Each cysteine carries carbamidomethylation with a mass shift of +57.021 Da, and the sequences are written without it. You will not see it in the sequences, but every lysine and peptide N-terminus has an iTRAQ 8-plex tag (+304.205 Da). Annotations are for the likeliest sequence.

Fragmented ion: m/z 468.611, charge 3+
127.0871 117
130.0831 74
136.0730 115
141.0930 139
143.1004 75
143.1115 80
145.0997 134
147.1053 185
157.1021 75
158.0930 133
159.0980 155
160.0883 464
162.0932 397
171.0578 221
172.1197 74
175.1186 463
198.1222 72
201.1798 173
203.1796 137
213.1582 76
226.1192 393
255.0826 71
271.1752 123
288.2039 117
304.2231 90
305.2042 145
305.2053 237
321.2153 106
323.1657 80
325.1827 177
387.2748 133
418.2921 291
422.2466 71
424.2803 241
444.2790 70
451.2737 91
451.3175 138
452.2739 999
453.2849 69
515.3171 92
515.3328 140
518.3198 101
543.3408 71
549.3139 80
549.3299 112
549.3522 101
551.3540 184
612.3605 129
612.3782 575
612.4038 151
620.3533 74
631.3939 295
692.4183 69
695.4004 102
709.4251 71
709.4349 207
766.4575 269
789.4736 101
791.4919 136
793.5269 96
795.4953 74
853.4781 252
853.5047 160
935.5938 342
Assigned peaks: y1 +R = 175.1186; y2 +I = 288.2039; y3 +V = 387.2748; y4 +Q = 515.3328; y5 +P = 612.3782; y6 +P = 709.4349; y7 +G = 766.4575; y8 +S = 853.4781; b1 +F = 452.2739; b2 +V = 551.3540; b4 +SG = 695.4004; y1-NH3 = 158.0930; y2-NH3 = 271.1752; y6-NH3 = 692.4183; a1 = 424.2803
Suggested sequence: FVSGPPQVIR
Assignment confidence: secure, 99%
Molecular formula: C58[13C]7H106N17[15N]O16 | Monoisotopic mass: 1402.8239 Da | Explained intensity: 36% | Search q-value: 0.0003 | Organism: Mus musculus

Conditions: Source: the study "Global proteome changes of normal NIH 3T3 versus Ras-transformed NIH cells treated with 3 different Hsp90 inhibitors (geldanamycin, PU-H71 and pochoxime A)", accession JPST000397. Sample source (organism): Mus musculus. Conditions of this sample: material: cultured fibroblast cells; time: 24 h treatment; medium: DMEM with 10% fetal bovine serum; mixed in run: normal NIH-3T3 and Ras-transformed NIH-3T3 cells treated with vehicle (DMSO), geldanamycin, PU-H71 or pochoxime A. Proteins were subjected to digestion with trypsin. For these measurements the instrument was TripleTOF 5600.